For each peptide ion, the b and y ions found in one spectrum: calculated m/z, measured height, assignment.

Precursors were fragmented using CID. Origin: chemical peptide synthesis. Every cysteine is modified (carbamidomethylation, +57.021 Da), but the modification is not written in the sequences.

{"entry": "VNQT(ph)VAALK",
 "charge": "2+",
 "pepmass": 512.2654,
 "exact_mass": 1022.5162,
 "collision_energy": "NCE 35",
 "x": [147.113, 201.639, 214.119, 260.197, 331.234, 342.177, 402.271, 405.710, 462.731, 501.340, 523.191, 622.260, 682.354, 693.297, 764.334, 810.412, 877.418, 924.455],
 "RelativeIntensity": [5, 2, 19, 16, 41, 9, 100, 19, 70, 25, 2, 11, 21, 5, 6, 27, 15, 8],
 "assignment": ["y1", "y4^2+", "b2", "y2", "y3", "b3", "y4", "y7^2+", "y8^2+", "y5", "b4", "b5", "y6", "b6", "b7", "y7", "b8", "y8"]}

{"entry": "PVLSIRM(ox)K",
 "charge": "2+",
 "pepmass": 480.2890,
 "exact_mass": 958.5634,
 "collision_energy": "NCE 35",
 "x": [147.113, 197.128, 294.148, 310.213, 382.228, 397.245, 407.236, 431.763, 450.249, 563.333, 650.365, 666.430, 763.449, 813.465, 862.518],
 "RelativeIntensity": [8, 46, 4, 17, 38, 8, 12, 25, 21, 12, 54, 8, 100, 12, 4],
 "assignment": ["y1", "b2", "y2", "b3", "y6^2+", "b4", "b7^2+", "y7^2+", "y3", "y4", "y5", "b6", "y6", "b7", "y7"]}

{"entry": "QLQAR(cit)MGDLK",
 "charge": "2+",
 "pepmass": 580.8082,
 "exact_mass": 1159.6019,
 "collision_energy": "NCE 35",
 "x": [242.150, 260.197, 370.208, 375.224, 396.208, 432.245, 441.246, 451.213, 460.237, 516.779, 563.286, 598.331, 720.371, 729.371, 791.408, 901.420, 919.467, 1014.504],
 "RelativeIntensity": [6, 19, 3, 6, 1, 37, 2, 3, 7, 1, 100, 2, 18, 2, 26, 9, 18, 3],
 "assignment": ["b2", "y2", "b3", "y3", "y7^2+", "y4", "b4", "b8^2+", "y8^2+", "y9^2+", "y5", "b5", "y6", "b6", "y7", "b8", "y8", "b9"]}

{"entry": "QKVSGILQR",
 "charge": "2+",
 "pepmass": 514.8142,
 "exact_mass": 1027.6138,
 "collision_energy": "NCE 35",
 "x": [175.119, 222.134, 257.161, 303.178, 356.229, 386.737, 416.262, 427.758, 443.261, 450.785, 500.283, 529.346, 586.367, 613.367, 673.399, 772.468, 854.509, 900.562],
 "RelativeIntensity": [11, 10, 8, 12, 24, 3, 28, 2, 5, 9, 6, 5, 29, 3, 83, 100, 4, 1],
 "assignment": ["y1", "b4^2+", "b2", "y2", "b3", "y7^2+", "y3", "b8^2+", "b4", "y8^2+", "b5", "y4", "y5", "b6", "y6", "y7", "b8", "y8"]}

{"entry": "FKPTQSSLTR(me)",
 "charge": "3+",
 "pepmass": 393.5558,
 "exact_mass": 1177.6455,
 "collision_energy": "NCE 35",
 "x": [189.135, 202.137, 237.639, 245.653, 276.171, 289.169, 290.182, 301.668, 345.184, 353.198, 373.223, 403.266, 445.243, 452.248, 474.271, 490.298, 495.766, 516.296, 577.330, 602.330, 689.362, 705.389, 776.394],
 "RelativeIntensity": [6, 6, 1, 11, 41, 27, 65, 100, 33, 4, 23, 70, 15, 65, 5, 58, 3, 11, 100, 19, 7, 1, 3],
 "assignment": ["y1", "y3^2+", "b4^2+", "y4^2+", "b2", "y5^2+", "y2", "b5^2+", "b6^2+", "y6^2+", "b3", "y3", "b8^2+", "y8^2+", "b4", "y4", "b9^2+", "y9^2+", "y5", "b5", "b6", "y6", "b7"]}

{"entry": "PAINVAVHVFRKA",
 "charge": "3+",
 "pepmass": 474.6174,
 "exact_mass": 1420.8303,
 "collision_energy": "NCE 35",
 "x": [169.097, 218.150, 261.163, 282.181, 310.698, 374.251, 379.227, 396.224, 401.732, 428.761, 451.266, 464.280, 495.293, 513.814, 521.319, 524.801, 566.330, 570.835, 602.851, 620.388, 627.378, 662.896, 665.398, 666.899, 757.447, 802.457, 856.515, 927.552],
 "RelativeIntensity": [11, 2, 3, 5, 4, 6, 31, 5, 25, 8, 26, 10, 6, 10, 22, 2, 7, 32, 8, 28, 86, 100, 11, 22, 12, 2, 3, 3],
 "assignment": ["b2", "y2", "y4^2+", "b3", "y5^2+", "y3", "y6^2+", "b4", "b8^2+", "y7^2+", "b9^2+", "y8^2+", "b5", "y9^2+", "y4", "b10^2+", "b6", "y10^2+", "b11^2+", "y5", "y11^2+", "y12^2+", "b7", "b12^2+", "y6", "b8", "y7", "y8"]}

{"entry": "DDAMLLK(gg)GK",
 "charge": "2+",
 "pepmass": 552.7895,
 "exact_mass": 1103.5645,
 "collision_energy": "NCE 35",
 "x": [204.134, 231.061, 302.098, 402.244, 433.139, 437.763, 446.272, 451.226, 479.737, 495.276, 546.223, 559.356, 659.307, 672.440, 803.481, 874.518, 901.445, 958.466],
 "RelativeIntensity": [23, 14, 54, 6, 39, 24, 73, 2, 4, 43, 20, 65, 38, 100, 41, 13, 29, 10],
 "assignment": ["y2", "b2", "b3", "y6^2+", "b4", "y7^2+", "y3", "b7^2+", "b8^2+", "y8^2+", "b5", "y4", "b6", "y5", "y6", "y7", "b7", "b8"]}

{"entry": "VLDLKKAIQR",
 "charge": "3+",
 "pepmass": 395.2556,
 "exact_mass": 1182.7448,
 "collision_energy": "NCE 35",
 "x": [175.119, 213.160, 303.178, 308.200, 328.187, 372.248, 416.262, 428.790, 441.271, 486.303, 487.299, 542.846, 615.394],
 "RelativeIntensity": [2, 9, 3, 2, 3, 12, 4, 22, 2, 100, 54, 39, 4],
 "assignment": ["y1", "b2", "y2", "y5^2+", "b3", "y6^2+", "y3", "y7^2+", "b4", "y8^2+", "y4", "y9^2+", "y5"]}

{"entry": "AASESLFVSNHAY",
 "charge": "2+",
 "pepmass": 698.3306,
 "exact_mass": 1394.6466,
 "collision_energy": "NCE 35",
 "x": [253.118, 359.156, 390.177, 446.188, 504.220, 519.256, 559.272, 572.275, 583.777, 591.252, 607.794, 627.293, 662.812, 690.321, 706.341, 805.409, 837.389, 892.441, 950.473, 1006.484, 1037.505, 1143.543, 1166.548, 1214.580, 1253.580],
 "RelativeIntensity": [3, 2, 5, 2, 15, 1, 14, 20, 2, 100, 23, 19, 4, 18, 6, 41, 70, 8, 16, 2, 19, 8, 3, 6, 3],
 "assignment": ["y2", "b4", "y3", "b5", "y4", "y9^2+", "b6", "b11^2+", "y10^2+", "y5", "b12^2+", "y11^2+", "y12^2+", "y6", "b7", "b8", "y7", "b9", "y8", "b10", "y9", "b11", "y10", "b12", "y11"]}

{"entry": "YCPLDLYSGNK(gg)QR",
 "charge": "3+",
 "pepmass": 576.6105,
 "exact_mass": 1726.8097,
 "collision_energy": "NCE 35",
 "x": [303.178, 324.101, 402.210, 540.283, 545.315, 702.865, 716.380, 762.349, 782.880, 803.412],
 "RelativeIntensity": [1, 13, 2, 2, 1, 100, 2, 2, 1, 2],
 "assignment": ["y2", "b2", "y6^2+", "y8^2+", "y3", "y11^2+", "y5", "b6", "y12^2+", "y6"]}

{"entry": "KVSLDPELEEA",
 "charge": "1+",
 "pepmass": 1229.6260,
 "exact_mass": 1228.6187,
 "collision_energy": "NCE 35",
 "x": [461.224, 543.314, 687.320, 769.409, 802.346, 882.493, 915.431, 1002.463, 1011.536, 1101.531, 1140.578],
 "RelativeIntensity": [3, 43, 80, 15, 4, 28, 2, 4, 49, 4, 100],
 "assignment": ["y4", "b5", "y6", "b7", "y7", "b8", "y8", "y9", "b9", "y10", "b10"]}

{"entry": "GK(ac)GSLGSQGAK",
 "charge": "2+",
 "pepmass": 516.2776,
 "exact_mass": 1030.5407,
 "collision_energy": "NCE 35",
 "x": [228.134, 275.171, 285.156, 372.188, 403.230, 443.225, 485.272, 487.767, 490.262, 542.293, 547.283, 629.325, 660.367, 747.400, 757.384, 804.421, 885.442],
 "RelativeIntensity": [27, 6, 9, 5, 3, 1, 13, 4, 8, 2, 39, 1, 16, 15, 2, 100, 4],
 "assignment": ["b2", "y3", "b3", "b4", "y4", "b10^2+", "b5", "y10^2+", "y5", "b6", "y6", "b7", "y7", "y8", "b8", "y9", "b10"]}